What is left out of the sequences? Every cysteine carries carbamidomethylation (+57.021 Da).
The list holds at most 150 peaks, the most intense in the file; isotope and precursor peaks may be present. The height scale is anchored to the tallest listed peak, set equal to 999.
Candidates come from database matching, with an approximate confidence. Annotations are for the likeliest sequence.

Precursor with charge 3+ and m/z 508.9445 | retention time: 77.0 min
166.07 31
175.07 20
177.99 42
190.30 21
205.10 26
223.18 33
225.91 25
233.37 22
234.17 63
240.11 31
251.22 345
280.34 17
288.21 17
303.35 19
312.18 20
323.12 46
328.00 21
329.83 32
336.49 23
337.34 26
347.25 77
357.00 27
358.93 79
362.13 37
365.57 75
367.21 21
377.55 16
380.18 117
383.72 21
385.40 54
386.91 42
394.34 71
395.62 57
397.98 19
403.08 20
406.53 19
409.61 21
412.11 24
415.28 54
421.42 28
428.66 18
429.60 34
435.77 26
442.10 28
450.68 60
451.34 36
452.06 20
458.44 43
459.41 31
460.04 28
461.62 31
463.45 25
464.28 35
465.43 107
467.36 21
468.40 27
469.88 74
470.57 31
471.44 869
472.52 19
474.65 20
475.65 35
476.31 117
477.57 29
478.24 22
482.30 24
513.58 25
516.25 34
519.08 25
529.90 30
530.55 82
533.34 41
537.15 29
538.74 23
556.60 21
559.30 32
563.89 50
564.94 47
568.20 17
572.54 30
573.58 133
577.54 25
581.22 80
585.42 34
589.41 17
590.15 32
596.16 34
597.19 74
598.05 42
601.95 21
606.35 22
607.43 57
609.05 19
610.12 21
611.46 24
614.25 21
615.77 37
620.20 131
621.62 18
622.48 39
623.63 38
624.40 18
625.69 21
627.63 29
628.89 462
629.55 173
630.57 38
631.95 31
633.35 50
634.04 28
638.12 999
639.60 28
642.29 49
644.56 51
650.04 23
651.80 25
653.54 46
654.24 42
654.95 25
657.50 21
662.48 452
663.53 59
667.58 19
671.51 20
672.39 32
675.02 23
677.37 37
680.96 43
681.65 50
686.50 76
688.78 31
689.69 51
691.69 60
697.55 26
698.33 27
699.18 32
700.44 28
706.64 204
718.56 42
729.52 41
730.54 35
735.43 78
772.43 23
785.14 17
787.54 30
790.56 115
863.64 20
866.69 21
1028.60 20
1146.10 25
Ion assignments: 347.25 [y(3) +SLK]; 476.31 [y(4) +E]; 662.48 [y(5) +W]; 790.56 [y(6) +K]; 573.58 [y(9)^2 +LNQ]; 638.12 [y(10)^2 +E]; 706.64 [y(11)^2 +H]; 471.44 [y(11)^3]; 251.22 [b(2) +LH]; 380.18 [b(3) +E]; 607.43 [b(5) +LN]; 735.43 [b(6) +Q]; 628.89 [y(10)-H2O^2]; 223.18 [a(2)]; 465.43 [y(11)-H2O^3 or a(4)]; 581.22 [b(9)-H2O^2 or b(9)-NH3^2]; 663.53 [y(5) M+1]
Top hit: LHELNQKWESLK (0.99)
PTMs: none; Chemical formula: C69H109N19O20; Calculated mass: 1523.8096 Da; Share of listed intensity explained: 49%; Source protein: Spectrin alpha chain, non-erythrocytic 1 (SPTAN1, A0A3Q1N827); Measured neutral mass: 1523.812 Da; Residues the ladder does not order: L4-N5, S10-K12

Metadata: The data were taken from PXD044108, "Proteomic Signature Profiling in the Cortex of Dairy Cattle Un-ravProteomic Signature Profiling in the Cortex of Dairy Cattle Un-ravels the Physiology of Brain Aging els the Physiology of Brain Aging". In terms of species, the sample is from Bos taurus. Digested with trypsin. MS instrument: LTQ Orbitrap | fragmentation: CID. The fragment scans are low resolution (about ±0.5 m/z).